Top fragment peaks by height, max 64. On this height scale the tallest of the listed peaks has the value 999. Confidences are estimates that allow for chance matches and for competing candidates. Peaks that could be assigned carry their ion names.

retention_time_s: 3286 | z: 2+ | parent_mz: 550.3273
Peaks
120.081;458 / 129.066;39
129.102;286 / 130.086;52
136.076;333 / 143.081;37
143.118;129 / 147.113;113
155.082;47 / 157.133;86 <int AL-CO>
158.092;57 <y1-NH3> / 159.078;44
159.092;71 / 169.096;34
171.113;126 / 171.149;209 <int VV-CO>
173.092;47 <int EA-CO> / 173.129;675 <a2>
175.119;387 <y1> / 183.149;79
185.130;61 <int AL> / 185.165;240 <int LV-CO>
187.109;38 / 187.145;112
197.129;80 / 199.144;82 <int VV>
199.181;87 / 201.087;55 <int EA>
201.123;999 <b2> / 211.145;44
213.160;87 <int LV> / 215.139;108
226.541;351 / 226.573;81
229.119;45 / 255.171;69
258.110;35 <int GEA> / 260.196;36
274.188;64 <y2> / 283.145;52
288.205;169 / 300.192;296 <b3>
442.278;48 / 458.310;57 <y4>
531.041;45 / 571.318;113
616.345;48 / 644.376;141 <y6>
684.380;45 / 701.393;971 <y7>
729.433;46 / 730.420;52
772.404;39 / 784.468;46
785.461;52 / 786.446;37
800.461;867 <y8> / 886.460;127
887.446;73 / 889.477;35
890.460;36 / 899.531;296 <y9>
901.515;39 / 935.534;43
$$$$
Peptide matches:
  SLVVGGEALVR - 99%
Modified residues: none
Calculated mass: 1098.6397 Da
Mass error: +0.3 ppm
Explained intensity: 59%
Bond coverage: 7 of 10
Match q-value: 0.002
Order not shown by the fragments: S1-L2, G6-E7, A8-L9

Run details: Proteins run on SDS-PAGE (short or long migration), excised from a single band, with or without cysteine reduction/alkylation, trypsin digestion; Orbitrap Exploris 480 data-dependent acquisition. The digestion used trypsin. Which instrument? Orbitrap Exploris 480.